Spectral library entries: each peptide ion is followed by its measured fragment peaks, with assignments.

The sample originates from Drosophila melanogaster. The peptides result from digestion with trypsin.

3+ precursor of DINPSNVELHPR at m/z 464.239
m=110.0715 h=21 Imm-H
m=120.0810 h=17
m=127.0866 h=11
m=129.1025 h=54
m=130.0869 h=10
m=131.0816 h=12
m=136.0758 h=19
m=141.1028 h=9
m=147.1133 h=20
m=156.1023 h=10
m=159.0768 h=14
m=171.1496 h=32
m=175.1195 h=21 y1
m=183.1135 h=8
m=183.1499 h=21
m=185.1651 h=7
m=199.1449 h=10
m=201.1239 h=100 a2
m=211.1453 h=8
m=229.1194 h=12 b2
m=237.1241 h=7
m=252.1094 h=7
m=255.1454 h=8 y2-NH3
m=260.1974 h=10
m=272.1721 h=28 y2
m=339.2039 h=10
m=343.7080 h=8
m=361.0278 h=10
m=409.2315 h=12 y3
m=427.2209 h=8
m=476.2682 h=8
m=522.3180 h=17 y4
m=651.3606 h=26 y5
m=668.3945 h=11
m=686.4102 h=29
m=750.4225 h=12 y6
m=779.4050 h=11
m=864.4722 h=22 y7
m=926.4496 h=12
m=951.5064 h=20 y8
Probability correct: 99%